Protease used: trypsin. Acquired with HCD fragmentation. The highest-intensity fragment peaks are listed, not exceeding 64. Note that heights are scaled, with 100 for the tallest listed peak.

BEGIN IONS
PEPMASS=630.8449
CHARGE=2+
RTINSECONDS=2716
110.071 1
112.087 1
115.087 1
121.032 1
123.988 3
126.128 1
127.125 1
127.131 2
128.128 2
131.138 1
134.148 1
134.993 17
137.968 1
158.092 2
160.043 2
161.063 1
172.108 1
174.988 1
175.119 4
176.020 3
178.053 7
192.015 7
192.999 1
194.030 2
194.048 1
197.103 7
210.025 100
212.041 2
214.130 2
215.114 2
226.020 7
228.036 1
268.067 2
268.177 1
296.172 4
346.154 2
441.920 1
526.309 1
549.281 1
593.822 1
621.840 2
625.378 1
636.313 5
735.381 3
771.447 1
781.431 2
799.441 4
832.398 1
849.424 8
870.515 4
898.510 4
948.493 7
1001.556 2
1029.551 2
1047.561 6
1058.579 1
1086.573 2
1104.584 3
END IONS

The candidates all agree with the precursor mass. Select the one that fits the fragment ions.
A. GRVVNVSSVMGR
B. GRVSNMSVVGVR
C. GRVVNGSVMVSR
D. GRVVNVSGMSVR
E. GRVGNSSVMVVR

GRVVNVSSVMGR (A).

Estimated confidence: high
Fragment matches: imm R-17 at 112.087, y1-17 at 158.092, y1 at 175.119, b2-17 at 197.103, b2 at 214.130, y2-17 at 215.114, b3-17 at 296.172, y3-17 at 346.154, b5 at 526.309, y5 at 549.281, y11-17(2+) at 593.822, precursor-18(2+) at 621.840, b6 at 625.378, y6 at 636.313, y7 at 735.381, a8 at 771.447, b8-18 at 781.431, b8 at 799.441, y8-17 at 832.398, y8 at 849.424, a9 at 870.515, b9 at 898.510, y9 at 948.493, a10 at 1001.556, b10 at 1029.551, y10 at 1047.561, a11 at 1058.579, b11 at 1086.573